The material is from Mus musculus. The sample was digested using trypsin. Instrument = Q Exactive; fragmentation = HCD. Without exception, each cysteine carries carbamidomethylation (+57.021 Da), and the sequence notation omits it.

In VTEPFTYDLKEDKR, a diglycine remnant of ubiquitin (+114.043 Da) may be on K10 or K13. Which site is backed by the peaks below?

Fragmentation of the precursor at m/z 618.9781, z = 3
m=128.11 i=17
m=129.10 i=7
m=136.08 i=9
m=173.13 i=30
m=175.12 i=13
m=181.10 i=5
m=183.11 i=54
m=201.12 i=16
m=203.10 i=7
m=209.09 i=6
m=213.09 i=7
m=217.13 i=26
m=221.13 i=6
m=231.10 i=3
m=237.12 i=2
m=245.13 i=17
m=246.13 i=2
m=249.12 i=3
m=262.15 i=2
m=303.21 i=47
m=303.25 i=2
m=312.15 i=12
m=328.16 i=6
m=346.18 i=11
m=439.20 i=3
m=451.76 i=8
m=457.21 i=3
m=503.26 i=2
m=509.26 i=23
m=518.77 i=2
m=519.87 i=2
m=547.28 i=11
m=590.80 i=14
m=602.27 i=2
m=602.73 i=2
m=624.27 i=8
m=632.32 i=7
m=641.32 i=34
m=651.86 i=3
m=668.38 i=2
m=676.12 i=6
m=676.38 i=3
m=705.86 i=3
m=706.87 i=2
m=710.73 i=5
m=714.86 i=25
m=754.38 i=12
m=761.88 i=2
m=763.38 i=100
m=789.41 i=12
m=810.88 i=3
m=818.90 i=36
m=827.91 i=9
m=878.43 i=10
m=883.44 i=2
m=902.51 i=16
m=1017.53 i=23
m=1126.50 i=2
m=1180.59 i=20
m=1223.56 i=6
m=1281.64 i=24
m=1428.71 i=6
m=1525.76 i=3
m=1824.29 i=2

Agreement with y2 at 303.21 and y4 at 547.28 is found for K10 but not for K13. The modification is placed on K10, which gives VTEPFTYDLK(gg)EDKR.

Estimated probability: 99%
Matched peaks:
mz,ion
763.38,y11^2
183.11,b2-H2O
303.21,y2
818.90,y12-H2O^2
641.32,y9^2
173.13,a2
217.13,internal-PF-CO
714.86,y10^2
1281.64,y9
509.26,y7^2
1017.53,y7
1180.59,y8
245.13,internal-PF
201.12,b2
902.51,y6
590.80,y8^2
175.12,y1
754.38,y11-H2O^2
312.15,b3-H2O
789.41,y5
547.28,y4
346.18,internal-PFT
878.43,y13^2
827.91,y12^2
136.08,Y immonium
451.76,y6^2
624.27,internal-PFTYD
213.09,internal-TE-H2O
203.10,internal-TE-CO
632.32,y9-H2O^2
1428.71,y10
328.16,internal-PFT-H2O
221.13,internal-FT-CO
705.86,y10-H2O^2
1525.76,y11
249.12,internal-FT
231.10,internal-TE